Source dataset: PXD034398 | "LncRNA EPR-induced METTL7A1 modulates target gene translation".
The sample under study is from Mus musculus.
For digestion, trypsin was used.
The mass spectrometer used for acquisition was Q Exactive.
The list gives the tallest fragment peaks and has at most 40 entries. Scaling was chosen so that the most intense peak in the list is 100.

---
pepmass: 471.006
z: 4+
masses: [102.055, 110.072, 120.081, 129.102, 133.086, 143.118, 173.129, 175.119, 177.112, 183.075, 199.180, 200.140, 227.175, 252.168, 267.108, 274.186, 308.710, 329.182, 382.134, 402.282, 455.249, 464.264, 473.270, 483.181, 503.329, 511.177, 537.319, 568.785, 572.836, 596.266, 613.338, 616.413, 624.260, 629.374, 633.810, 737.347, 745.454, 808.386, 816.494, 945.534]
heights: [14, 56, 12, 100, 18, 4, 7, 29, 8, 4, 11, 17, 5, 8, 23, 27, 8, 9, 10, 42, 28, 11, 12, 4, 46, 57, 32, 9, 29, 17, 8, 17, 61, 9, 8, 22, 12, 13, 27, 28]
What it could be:
1) HEDELLAKEAELTKVR | 99%
Modifications: none; Matched intensity: 77%; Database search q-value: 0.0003; Protein's organism: Mus musculus; Observed mass: 1879.995 Da; Order taken from the database: H1-E2
Assigned peaks: imm(E) (102.055) | imm(H) (110.072) | y1 (175.119) | LL-CO internal (199.180) | AK internal (200.140) | LL internal (227.175) | y4²⁺ (252.168) | b2 (267.108) | y2 (274.186) | y5²⁺ (308.710) | AKE internal (329.182) | b3 (382.134) | y3 (402.282) | y8-H2O²⁺ (464.264) | y8²⁺ (473.270) | a4 (483.181) | y4 (503.329) | b4 (511.177) | y9²⁺ (537.319) | b10²⁺ (568.785) | y10²⁺ (572.836) | a5 (596.266) | y5 (616.413) | b5 (624.260) | y11²⁺ (629.374) | b6 (737.347) | y6 (745.454) | b7 (808.386) | y7 (816.494) | y8 (945.534)